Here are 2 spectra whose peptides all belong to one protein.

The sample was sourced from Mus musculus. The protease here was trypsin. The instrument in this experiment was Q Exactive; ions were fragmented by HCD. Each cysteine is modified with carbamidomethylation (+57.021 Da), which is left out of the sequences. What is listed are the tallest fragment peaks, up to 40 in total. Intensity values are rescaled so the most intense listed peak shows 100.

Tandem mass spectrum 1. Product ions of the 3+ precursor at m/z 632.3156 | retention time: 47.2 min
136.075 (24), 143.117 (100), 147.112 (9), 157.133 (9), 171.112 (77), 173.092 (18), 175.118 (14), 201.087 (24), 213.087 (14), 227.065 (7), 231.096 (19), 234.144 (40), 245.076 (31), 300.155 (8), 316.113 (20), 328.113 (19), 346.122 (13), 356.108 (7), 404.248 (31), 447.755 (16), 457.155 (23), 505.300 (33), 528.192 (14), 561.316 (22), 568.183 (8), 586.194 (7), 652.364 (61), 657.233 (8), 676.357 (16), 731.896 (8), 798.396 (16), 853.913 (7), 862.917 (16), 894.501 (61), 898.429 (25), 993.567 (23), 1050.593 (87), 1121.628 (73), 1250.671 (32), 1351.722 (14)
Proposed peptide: VAEDETEAGVK(gg)FTGLSK (confident)
Fragment ions:
- a2, 143.117
- y1, 147.112
- b2, 171.112
- internal AE-28, 173.092
- internal AE, 201.087
- internal ET-18, 213.087
- internal ED-18, 227.065
- internal ET, 231.096
- y2, 234.144
- internal ED, 245.076
- b3, 300.155
- internal AED, 316.113
- internal DET-18, 328.113
- internal DET, 346.122
- y4, 404.248
- y7^2+, 447.755
- y5, 505.300
- y10^2+, 561.316
- y6, 652.364
- y12^2+, 676.357
- y14^2+, 798.396
- y15-18^2+, 853.913
- y15^2+, 862.917
- y7, 894.501
- y16^2+, 898.429
- y8, 993.567
- y9, 1050.593
- y10, 1121.628
- y11, 1250.671
- y12, 1351.722

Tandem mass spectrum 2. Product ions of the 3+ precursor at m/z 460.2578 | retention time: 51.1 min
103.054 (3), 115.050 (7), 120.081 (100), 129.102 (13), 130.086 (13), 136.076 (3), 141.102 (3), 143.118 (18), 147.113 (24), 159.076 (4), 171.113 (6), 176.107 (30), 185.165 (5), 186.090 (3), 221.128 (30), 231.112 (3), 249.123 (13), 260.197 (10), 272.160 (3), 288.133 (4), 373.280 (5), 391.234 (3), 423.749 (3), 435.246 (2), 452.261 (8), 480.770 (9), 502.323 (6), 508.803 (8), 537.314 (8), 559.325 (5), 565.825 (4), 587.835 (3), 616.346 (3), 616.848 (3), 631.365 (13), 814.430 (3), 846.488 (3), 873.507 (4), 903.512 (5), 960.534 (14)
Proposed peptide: FTGLSK(gg)EELLK (confident)
Fragment ions:
- imm F, 120.081
- y1-18, 129.102
- y1-17, 130.086
- internal GL-28, 143.118
- y1, 147.113
- internal TG, 159.076
- internal GL, 171.113
- a2, 221.128
- b2-18, 231.112
- b2, 249.123
- y2, 260.197
- internal TGL, 272.160
- b3-18, 288.133
- y3, 373.280
- y7^2+, 480.770
- y4, 502.323
- y8^2+, 537.314
- y9^2+, 565.825
- y10^2+, 616.346
- y10^2+ 13C, 616.848
- y5, 631.365
- y6, 873.507
- y7, 960.534

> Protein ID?
Amino acid transporter heavy chain SLC3A2 (Slc3a2, P10852).

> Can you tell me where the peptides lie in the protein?
VAEDETEAGVKFTGLSK (43-59), FTGLSKEELLK (54-64).

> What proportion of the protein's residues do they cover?
Residues covered: 22; residues in the protein: 526; coverage: 4%.